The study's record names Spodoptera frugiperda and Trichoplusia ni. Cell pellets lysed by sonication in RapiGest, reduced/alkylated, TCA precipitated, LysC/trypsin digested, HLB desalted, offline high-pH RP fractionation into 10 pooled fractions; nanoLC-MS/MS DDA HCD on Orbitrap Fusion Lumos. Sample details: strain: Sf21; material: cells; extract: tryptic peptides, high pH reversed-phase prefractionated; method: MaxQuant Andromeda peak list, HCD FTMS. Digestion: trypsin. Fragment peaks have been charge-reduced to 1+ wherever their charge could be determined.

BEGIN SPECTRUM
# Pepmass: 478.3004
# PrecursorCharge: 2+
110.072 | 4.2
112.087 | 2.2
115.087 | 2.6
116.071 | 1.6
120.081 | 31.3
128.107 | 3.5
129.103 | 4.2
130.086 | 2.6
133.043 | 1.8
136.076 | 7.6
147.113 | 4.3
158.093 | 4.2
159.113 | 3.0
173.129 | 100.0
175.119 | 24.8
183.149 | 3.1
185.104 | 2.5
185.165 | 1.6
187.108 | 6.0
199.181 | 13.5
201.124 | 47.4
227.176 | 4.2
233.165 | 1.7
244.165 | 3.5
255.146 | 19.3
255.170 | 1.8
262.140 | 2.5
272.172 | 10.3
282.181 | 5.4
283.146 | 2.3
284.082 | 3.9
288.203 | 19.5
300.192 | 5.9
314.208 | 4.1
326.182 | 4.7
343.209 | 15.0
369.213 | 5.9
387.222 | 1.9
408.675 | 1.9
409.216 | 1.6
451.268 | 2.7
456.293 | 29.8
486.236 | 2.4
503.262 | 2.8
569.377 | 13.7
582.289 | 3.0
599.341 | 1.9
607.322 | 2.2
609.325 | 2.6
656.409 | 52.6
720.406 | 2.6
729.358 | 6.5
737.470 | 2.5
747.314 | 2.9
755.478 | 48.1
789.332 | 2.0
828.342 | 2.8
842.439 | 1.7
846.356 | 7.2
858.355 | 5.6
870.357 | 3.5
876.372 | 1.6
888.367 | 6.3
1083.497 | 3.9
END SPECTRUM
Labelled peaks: {"imm. R-NH3": 112.087, "y1-NH3": 158.093, "int VS-CO": 159.113, "a2": 173.129, "y1": 175.119, "int VS": 187.108, "int IL-CO": 199.181, "b2": 201.124, "int IL": 227.176, "y2-NH3": 255.146, "y2": 272.172, "b3-H2O": 282.181, "b3": 300.192, "int SIL": 314.208, "y3-NH3": 326.182, "y3": 343.209, "b4-H2O": 369.213, "b4": 387.222, "y4": 456.293, "y5": 569.377, "y6": 656.409, "y7-H2O": 737.470, "y7": 755.478}
Putative peptide: SIVSILAPR [0.99]
Calculated mass: 954.5862 Da
Precursor mass error: +0.0 ppm
Cleavages seen: 7 of 8
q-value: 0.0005
Neutral mass: 954.586 Da